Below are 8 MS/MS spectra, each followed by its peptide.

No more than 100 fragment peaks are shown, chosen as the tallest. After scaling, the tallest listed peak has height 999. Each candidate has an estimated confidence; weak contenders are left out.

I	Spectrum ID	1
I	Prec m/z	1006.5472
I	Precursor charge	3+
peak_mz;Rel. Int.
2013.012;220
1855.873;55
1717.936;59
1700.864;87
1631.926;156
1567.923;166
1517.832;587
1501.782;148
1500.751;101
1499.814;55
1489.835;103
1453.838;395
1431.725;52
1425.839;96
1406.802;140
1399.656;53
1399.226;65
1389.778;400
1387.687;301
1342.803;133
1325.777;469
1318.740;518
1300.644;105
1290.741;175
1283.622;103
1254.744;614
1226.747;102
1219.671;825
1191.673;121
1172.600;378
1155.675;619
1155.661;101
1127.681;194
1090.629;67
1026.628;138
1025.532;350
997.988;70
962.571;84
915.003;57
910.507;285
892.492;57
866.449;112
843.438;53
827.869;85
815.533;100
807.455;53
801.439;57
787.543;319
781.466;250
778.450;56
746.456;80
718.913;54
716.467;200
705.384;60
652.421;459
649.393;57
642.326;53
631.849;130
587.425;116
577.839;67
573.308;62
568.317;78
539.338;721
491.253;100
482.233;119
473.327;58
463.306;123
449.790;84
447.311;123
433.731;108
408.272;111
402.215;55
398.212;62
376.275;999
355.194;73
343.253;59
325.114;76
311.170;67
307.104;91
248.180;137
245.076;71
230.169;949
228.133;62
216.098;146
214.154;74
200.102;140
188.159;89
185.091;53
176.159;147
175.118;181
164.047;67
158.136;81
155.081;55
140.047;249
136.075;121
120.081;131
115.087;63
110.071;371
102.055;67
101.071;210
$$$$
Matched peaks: y1 (376.28), y2 (539.34), y3 (652.42), y4 (781.47), y5 (910.51), y6 (1025.53), y7 (1172.60), y9 (1387.69), b1 (587.43), b2 (716.47), b3 (815.53), b3^2 (408.27), b4 (962.57), b5 (1090.63), b6 (1219.67), b7 (1318.74), b8 (1389.78), b9 (1517.83), b11 (1717.94), y5-H2O (892.49), y8-NH3 (1283.62), b5-CH4SO (1026.63), b6-CH4SO (1155.68), b7-CH4SO (1254.74), b8-CH4SO (1325.78), b9-CH4SO (1453.84), b9-H2O (1499.81), b10-NH3^2 (807.46), a3 (787.54), a6 (1191.67), a7 (1290.74), a9 (1489.84), AQ internal (200.10), SQ internal (216.10), DE internal (245.08), imm Q (101.07), imm E (102.06), imm F (120.08), imm Y (136.08), whole tag (230.17)
Sequence: [TMT6plex]-K[TMT6plex]EVM[Oxidation]QEVAQLSQFDEELYK[TMT6plex] (probable, 90%)
Chemical formula: C126[13C]12H220N27[15N]3O42S
Precursor error: +5.4 ppm
Share of listed intensity explained: 67%
Order taken from the database: none

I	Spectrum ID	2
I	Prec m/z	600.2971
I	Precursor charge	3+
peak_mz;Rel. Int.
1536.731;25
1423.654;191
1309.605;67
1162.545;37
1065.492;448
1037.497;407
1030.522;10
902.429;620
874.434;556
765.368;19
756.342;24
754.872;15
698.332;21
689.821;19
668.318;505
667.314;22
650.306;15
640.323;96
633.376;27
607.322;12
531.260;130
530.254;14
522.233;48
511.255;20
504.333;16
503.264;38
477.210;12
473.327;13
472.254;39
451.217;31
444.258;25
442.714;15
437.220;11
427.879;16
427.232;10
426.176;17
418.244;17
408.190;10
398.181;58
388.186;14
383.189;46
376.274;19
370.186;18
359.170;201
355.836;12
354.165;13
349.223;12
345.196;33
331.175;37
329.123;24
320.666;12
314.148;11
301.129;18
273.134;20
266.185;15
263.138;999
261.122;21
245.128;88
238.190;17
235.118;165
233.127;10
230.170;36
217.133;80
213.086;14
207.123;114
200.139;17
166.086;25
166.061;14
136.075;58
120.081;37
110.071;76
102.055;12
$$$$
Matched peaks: y1 (166.09), y2 (263.14), b1 (345.20), b3 (531.26), b4 (668.32), b5 (765.37), b5^2 (383.19), b6 (902.43), b7 (1065.49), b8 (1162.55), b9 (1309.61), b10 (1423.65), b11 (1536.73), y2-H2O (245.13), y4-H2O (472.25), b4-H2O (650.31), b6-H2O^2 (442.71), a3 (503.26), a4 (640.32), a6 (874.43), a7 (1037.50), HP-CO internal (207.12), YP-CO internal (233.13), HP internal (235.12), YP internal (261.12), HY-CO internal (273.13), HY internal (301.13), PFN internal (359.17), PHY internal (398.18), YPF internal (408.19), YPFN internal (522.23), PHYPFN internal (756.34), imm E (102.06), imm H (110.07), imm F (120.08), imm Y (136.08), whole tag (230.17)
Sequence: [TMT6plex]-DGEHPHYPFNIPF (confident, 99%)
Chemical formula: C83[13C]4H116N19[15N]O22
Precursor error: +1.0 ppm
Share of listed intensity explained: 89%
Order taken from the database: G2-E3

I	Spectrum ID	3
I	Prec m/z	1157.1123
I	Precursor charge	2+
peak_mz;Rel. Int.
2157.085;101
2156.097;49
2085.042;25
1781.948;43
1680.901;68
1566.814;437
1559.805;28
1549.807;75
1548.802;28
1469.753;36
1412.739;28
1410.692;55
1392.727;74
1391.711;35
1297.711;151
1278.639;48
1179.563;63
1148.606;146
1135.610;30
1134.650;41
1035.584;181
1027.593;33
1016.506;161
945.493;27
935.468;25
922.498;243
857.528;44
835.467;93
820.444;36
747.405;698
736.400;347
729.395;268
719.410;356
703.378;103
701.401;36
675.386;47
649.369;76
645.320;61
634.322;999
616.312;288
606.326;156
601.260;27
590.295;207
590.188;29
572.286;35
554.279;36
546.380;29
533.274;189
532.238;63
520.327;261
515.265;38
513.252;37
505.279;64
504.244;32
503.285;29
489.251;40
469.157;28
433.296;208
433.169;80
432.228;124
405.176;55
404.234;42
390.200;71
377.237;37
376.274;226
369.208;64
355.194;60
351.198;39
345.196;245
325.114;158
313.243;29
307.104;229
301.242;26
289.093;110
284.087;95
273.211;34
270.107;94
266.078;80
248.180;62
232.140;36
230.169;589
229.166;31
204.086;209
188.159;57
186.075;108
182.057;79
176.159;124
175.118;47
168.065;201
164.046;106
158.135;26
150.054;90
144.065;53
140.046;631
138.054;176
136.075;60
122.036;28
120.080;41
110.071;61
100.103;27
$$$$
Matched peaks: y1 (376.27), y2 (433.30), y3 (520.33), y4 (649.37), y5 (736.40), y6 (835.47), y7 (922.50), y8 (1035.58), y9 (1134.65), y10 (1297.71), y11 (1412.74), y12 (1469.75), y13 (1566.81), b1 (345.20), b2 (432.23), b3 (533.27), b4 (634.32), b5 (747.41), b8 (1016.51), b9 (1179.56), b10 (1278.64), b11 (1391.71), y13-H2O (1548.80), b3-H2O (515.27), b4-H2O (616.31), b5-H2O (729.40), b13-H2O (1559.81), a2 (404.23), a3 (505.28), a4 (606.33), a5 (719.41), prec-NH3^2 (1148.61), PGD internal (270.11), PGDY internal (433.17), PGDYV internal (532.24), PGDYVL internal (645.32), imm Y (136.08), whole tag (230.17)
Sequence: [TMT6plex]-DSTTIPGDYVLSVSESGK[TMT6plex] (confident, 99%)
Chemical formula: C95[13C]8H167N21[15N]2O36
Precursor error: -2.3 ppm
Share of listed intensity explained: 61%
Order taken from the database: none

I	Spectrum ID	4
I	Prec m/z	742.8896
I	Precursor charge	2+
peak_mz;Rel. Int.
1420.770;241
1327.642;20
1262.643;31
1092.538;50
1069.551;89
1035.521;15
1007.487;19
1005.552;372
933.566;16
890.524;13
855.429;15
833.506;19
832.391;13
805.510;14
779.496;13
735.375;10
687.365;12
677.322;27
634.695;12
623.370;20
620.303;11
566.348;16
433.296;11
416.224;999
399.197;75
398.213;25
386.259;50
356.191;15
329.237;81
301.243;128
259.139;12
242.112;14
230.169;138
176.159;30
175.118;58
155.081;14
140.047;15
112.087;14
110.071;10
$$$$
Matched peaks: y1 (175.12), y4 (416.22), y9 (855.43), b1 (329.24), b2 (386.26), b5 (687.37), b9 (1069.55), y4-H2O (398.21), y4-NH3 (399.20), y11-CH4SO (1035.52), y12-CH4SO (1092.54), b4-CH4SO (566.35), b5-CH4SO (623.37), b7-CH4SO (833.51), b8-CH4SO (890.52), b9-CH4SO (1005.55), a1 (301.24), GP internal (155.08), PGS internal (242.11), imm R-NH3 (112.09), whole tag (230.17)
Sequence: [TMT6plex]-VGPM[Oxidation]GPIGDPGSR (confident, 99%)
Chemical formula: C60[13C]4H106N17[15N]O20S
Precursor error: -0.6 ppm
Share of listed intensity explained: 81%
Order taken from the database: P3-M4, P6-D9, P10-S12

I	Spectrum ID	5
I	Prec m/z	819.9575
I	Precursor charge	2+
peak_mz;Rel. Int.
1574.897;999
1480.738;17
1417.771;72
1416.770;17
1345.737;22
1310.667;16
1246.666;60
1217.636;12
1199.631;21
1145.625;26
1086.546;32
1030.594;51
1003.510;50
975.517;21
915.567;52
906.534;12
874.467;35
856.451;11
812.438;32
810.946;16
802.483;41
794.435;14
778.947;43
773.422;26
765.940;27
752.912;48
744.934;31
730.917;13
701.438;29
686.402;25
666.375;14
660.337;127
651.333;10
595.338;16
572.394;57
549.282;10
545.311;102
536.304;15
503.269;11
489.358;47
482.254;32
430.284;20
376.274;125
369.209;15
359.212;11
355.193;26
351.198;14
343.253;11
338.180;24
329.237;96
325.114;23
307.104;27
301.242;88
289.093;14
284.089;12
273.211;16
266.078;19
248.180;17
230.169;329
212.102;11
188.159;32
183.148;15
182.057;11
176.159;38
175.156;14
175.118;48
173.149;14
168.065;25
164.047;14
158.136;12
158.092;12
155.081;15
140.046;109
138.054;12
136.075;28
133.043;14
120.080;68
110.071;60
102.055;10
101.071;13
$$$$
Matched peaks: y1 (376.27), y2 (489.36), y9 (1310.67), b1 (329.24), b2 (430.28), b3 (545.31), b4 (660.34), b5 (773.42), b6 (874.47), b7 (1003.51), y3-CH4SO (572.39), y4-CH4SO (701.44), y5-CH4SO (802.48), y6-CH4SO (915.57), y7-CH4SO (1030.59), y8-CH4SO (1145.63), y9-CH4SO (1246.67), b6-H2O (856.45), b8-CH4SO (1086.55), b9-CH4SO (1199.63), a1 (301.24), a7 (975.52), prec-H2O^2 (810.95), imm E (102.06), whole tag (230.17)
Sequence: [TMT6plex]-VTDDLTEM[Oxidation]LK[TMT6plex] (confident, 99%)
Chemical formula: C65[13C]8H125N13[15N]2O24S
Precursor error: +3.2 ppm
Share of listed intensity explained: 39%
Order taken from the database: none

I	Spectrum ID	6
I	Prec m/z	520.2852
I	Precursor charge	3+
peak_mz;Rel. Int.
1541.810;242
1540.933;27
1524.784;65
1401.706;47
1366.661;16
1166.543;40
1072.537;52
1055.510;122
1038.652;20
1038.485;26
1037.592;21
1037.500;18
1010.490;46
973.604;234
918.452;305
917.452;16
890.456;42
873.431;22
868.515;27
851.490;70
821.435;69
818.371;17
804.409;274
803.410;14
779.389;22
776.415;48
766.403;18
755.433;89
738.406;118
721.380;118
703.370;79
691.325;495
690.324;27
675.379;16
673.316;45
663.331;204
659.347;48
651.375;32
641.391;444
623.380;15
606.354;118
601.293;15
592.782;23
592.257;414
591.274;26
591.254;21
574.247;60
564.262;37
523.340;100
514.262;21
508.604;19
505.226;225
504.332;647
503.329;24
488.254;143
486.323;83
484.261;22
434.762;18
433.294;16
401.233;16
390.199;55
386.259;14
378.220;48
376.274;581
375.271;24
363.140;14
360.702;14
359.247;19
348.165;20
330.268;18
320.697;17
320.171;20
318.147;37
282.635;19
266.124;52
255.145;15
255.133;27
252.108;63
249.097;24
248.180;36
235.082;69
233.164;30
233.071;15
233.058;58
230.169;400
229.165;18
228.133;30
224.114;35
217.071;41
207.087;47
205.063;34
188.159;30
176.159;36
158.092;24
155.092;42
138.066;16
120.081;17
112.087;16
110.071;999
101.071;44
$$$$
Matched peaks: y1 (376.27), y2 (504.33), y3 (641.39), y4 (755.43), y4^2 (378.22), y5 (868.52), y5^2 (434.76), b1 (390.20), b2 (505.23), b3 (592.26), b4 (691.33), b5 (804.41), b6 (918.45), b7 (1055.51), y1-NH3 (359.25), y2-H2O (486.32), y3-H2O (623.38), y4-NH3 (738.41), y5-NH3 (851.49), y7-NH3 (1037.59), b3-H2O (574.25), b4-H2O (673.32), b7-H2O (1037.50), b7-NH3 (1038.49), b8-NH3 (1166.54), a3 (564.26), a4 (663.33), a5 (776.42), a6 (890.46), NH-CO internal (224.11), LN internal (228.13), NH internal (252.11), HQ internal (266.12), imm Q (101.07), imm H (110.07), whole tag (230.17)
Sequence: [TMT6plex]-C[Carbamidomethyl]DSVLNHQK[TMT6plex] (confident, 99%)
Chemical formula: C60[13C]8H113N17[15N]2O20S
Precursor error: -0.1 ppm
Share of listed intensity explained: 70%
Order taken from the database: none

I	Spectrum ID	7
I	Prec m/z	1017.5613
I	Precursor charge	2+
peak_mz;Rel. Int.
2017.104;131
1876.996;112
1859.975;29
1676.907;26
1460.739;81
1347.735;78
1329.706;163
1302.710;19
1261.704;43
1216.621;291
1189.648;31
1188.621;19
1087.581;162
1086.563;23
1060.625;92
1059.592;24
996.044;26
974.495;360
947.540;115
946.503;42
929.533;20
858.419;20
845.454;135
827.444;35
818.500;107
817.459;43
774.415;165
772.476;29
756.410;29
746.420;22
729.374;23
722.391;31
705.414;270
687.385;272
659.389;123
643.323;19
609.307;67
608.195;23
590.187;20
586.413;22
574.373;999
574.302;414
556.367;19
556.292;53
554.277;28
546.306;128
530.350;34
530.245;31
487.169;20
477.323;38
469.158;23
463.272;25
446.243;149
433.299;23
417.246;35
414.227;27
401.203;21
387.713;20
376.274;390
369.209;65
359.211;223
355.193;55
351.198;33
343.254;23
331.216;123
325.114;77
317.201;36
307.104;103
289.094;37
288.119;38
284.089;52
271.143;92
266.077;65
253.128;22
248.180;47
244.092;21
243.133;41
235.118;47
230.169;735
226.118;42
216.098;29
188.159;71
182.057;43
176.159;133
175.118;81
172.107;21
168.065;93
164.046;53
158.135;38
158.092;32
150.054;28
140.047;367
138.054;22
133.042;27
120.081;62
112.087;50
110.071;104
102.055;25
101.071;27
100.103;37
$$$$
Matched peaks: y1 (376.27), y2 (477.32), y3 (574.37), y4 (705.41), y5 (818.50), y6 (947.54), y7 (1060.63), y10 (1347.74), b1 (359.21), b2 (446.24), b3 (574.30), b4 (687.39), b5 (774.42), b6 (845.45), b7 (974.50), b8 (1087.58), b9 (1216.62), b10 (1329.71), b11 (1460.74), y3-H2O (556.37), y6-H2O (929.53), b3-H2O (556.29), b5-H2O (756.41), b6-H2O (827.44), a1 (331.22), a3 (546.31), a4 (659.39), a5 (746.42), a6 (817.46), a7 (946.50), a8 (1059.59), a9 (1188.62), SQ internal (216.10), EI internal (243.13), SAE internal (288.12), ISAE internal (401.20), imm Q (101.07), imm E (102.06), whole tag (230.17)
Sequence: [TMT6plex]-ESQISAEIELMPTK[TMT6plex] (confident, 99%)
Chemical formula: C83[13C]8H154N18[15N]2O29S
Precursor error: -2.0 ppm
Share of listed intensity explained: 67%
Order taken from the database: none

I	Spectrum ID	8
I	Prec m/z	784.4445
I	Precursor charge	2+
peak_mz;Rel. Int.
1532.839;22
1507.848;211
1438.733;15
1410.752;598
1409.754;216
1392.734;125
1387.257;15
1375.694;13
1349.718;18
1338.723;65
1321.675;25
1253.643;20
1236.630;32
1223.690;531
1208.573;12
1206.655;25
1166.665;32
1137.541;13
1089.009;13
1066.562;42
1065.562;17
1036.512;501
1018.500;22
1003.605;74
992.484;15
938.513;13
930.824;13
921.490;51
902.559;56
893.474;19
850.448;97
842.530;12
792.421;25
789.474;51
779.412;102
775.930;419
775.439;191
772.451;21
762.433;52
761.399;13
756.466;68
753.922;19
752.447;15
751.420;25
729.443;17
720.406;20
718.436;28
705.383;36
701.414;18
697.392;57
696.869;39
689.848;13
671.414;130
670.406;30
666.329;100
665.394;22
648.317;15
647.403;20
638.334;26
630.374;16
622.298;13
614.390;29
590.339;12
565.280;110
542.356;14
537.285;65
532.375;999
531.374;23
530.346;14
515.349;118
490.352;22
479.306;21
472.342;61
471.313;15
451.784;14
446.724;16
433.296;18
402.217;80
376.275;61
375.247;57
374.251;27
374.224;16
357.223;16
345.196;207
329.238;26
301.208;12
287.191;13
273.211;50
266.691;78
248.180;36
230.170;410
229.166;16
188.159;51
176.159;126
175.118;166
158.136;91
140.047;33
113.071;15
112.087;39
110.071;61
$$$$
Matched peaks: y1 (175.12), y2 (532.38), y3 (647.40), y4 (718.44), y5 (789.47), y6 (902.56), y6^2 (451.78), y7 (1003.61), y8 (1166.67), y9 (1223.69), b1 (345.20), b2 (402.22), b3 (565.28), b4 (666.33), b5 (779.41), b6 (850.45), b7 (921.49), b8 (1036.51), b9^2 (697.39), y2-NH3 (515.35), y3-NH3 (630.37), y4-NH3 (701.41), y5-NH3 (772.45), y9-NH3 (1206.66), b4-H2O (648.32), b5-H2O (761.40), b8-H2O (1018.50), a2 (374.22), a3 (537.29), a4 (638.33), a5 (751.42), prec-H2O^2 (775.44), prec-NH3^2 (775.93), imm R-NH3 (112.09), whole tag (230.17)
Sequence: [TMT6plex]-DGYTLAADK[TMT6plex]R (confident, 99%)
Chemical formula: C63[13C]8H116N16[15N]2O21
Precursor error: -1.7 ppm
Share of listed intensity explained: 61%
Order taken from the database: none

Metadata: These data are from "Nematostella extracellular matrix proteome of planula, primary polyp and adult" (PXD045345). Organism of origin: Nematostella vectensis. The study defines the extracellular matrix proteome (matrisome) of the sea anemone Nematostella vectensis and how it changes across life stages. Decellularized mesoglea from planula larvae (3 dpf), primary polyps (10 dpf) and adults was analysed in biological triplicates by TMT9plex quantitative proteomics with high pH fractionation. The proteins were cleaved with trypsin. MS/MS acquired on Q Exactive.